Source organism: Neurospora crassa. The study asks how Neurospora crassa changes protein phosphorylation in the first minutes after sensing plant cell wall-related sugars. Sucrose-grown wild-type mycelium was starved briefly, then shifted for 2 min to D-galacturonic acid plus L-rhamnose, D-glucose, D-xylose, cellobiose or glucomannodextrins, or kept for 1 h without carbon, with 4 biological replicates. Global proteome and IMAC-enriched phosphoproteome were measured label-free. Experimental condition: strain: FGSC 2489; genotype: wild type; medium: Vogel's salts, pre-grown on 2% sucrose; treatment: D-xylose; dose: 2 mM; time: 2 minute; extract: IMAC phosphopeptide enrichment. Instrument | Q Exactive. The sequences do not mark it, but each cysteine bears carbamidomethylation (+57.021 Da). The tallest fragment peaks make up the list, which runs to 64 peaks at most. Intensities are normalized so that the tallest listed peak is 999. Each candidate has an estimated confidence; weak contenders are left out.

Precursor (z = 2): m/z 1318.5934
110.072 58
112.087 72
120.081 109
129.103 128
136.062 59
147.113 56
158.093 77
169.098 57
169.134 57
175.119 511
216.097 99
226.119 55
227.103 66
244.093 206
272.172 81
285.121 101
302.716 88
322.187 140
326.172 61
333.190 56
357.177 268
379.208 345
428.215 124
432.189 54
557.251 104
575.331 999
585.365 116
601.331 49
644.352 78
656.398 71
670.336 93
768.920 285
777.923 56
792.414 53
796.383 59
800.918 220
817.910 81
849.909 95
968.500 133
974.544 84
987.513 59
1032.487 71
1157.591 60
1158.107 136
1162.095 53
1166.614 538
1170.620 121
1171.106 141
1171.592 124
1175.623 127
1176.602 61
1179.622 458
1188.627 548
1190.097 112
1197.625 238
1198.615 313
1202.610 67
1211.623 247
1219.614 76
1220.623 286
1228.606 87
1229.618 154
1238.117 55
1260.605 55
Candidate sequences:
* NELAELTS(+79.97)PTLTRPGSM(+15.99)S(+79.97)PVGFR - high
Precursor mass error: -1.2 ppm
Bond coverage: 10 of 22
Measured neutral mass: 2635.172 Da
Order taken from the database: N1-E2, T7-S8, P9-S18, P19-V20
Fragment ions: 112.087: Imm-R-NH3, 120.081: Imm-F, 158.093: y1-NH3, 175.119: y1, 216.097: a2, 244.093: b2, 322.187: y2, 357.177: b3, 379.208: y3, 428.215: b4, 557.251: b5, 575.331: y5, 644.352: y6-H3PO4, 670.336: b6, 800.918: y15-H3PO4++, 817.910: y15-CH4SO++, 849.909: y15++, 1032.487: y10-H3PO4